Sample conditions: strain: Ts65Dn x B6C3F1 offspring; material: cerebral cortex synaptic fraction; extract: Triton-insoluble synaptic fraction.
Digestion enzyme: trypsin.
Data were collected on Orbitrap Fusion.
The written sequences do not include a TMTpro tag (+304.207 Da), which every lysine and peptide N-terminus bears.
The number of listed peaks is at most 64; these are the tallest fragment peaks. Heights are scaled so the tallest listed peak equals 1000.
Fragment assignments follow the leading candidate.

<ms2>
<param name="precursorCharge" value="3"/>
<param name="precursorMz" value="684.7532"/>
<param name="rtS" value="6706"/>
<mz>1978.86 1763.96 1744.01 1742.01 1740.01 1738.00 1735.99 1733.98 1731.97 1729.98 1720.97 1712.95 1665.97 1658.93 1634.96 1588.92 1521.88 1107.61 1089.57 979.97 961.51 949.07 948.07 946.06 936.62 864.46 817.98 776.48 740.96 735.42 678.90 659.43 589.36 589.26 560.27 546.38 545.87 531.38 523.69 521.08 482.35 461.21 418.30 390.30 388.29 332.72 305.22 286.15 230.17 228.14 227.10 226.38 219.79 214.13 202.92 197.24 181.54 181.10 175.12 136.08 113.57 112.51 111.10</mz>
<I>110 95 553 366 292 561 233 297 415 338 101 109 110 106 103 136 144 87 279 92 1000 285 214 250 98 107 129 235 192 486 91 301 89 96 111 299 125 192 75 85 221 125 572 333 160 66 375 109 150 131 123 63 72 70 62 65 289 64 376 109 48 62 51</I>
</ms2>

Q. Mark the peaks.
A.
175.12,y1 +R
735.42,y6
864.46,y7 +E
961.51,y8 +P
1089.57,y9 +Q
1521.88,y10 +K
1634.96,y11 +I
817.98,y11++
418.30,b1 +I
531.38,b2 +I
482.35,b3++ +K
546.38,b4++ +Q
659.43,b6++ +PE
740.96,b7++ +Y
776.48,b8++ +A
286.15,y2-NH3
390.30,a1
227.10,int PE
228.14,int VQ
461.21,int PEYA
560.27,int PEYAV
136.08,imm(Y)
305.22,tag ion

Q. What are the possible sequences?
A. IIKQPEYAVVQR
Assignment confidence: 0.99

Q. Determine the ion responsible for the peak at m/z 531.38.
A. m/z 531.38 represents b2, namely the first 2 residues (II), charge 1+.

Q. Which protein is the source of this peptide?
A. Neuronal cell adhesion molecule (Nrcam, Q810U4), residues 542 to 553.